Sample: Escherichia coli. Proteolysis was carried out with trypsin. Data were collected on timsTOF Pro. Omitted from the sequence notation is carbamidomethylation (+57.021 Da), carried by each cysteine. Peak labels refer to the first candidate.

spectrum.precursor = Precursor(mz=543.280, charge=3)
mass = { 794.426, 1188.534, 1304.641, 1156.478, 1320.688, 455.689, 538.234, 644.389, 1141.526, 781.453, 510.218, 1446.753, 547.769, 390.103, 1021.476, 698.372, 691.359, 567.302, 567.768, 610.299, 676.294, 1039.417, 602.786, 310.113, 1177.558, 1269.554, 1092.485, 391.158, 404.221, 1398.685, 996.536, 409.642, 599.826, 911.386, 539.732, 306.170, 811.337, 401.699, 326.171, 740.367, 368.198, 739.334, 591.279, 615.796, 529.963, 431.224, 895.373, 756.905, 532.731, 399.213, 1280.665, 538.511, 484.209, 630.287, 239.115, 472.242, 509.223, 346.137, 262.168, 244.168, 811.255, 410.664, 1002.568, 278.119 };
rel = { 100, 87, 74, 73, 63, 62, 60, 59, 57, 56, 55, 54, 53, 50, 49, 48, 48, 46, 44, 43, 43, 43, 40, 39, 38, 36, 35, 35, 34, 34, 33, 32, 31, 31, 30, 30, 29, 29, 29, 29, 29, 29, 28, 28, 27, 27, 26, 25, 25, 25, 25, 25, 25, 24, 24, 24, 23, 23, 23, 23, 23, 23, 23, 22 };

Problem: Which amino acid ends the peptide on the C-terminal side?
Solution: It is lysine (K).

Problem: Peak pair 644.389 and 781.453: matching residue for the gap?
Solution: The step is 137.064; histidine (H) has residue mass 137.059 and matches it.

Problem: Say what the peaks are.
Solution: 644.389 y6; 781.453 y7 +H; 996.536 y9 +TN; 567.302 y10²⁺ +H; 1280.665 y11 +F; 691.359 y12²⁺ +T; 1156.478 b10; 1269.554 b11 +I; 431.224 b4-CH4SO; 484.209 b8-NH3²⁺; 676.294 b12-NH3²⁺

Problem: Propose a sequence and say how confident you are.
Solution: M[Oxidation]VTFHTNHGDIVIK, 99%

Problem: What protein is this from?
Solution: Peptidyl-prolyl cis-trans isomerase B (ppiB, P23869), residues 1 to 14.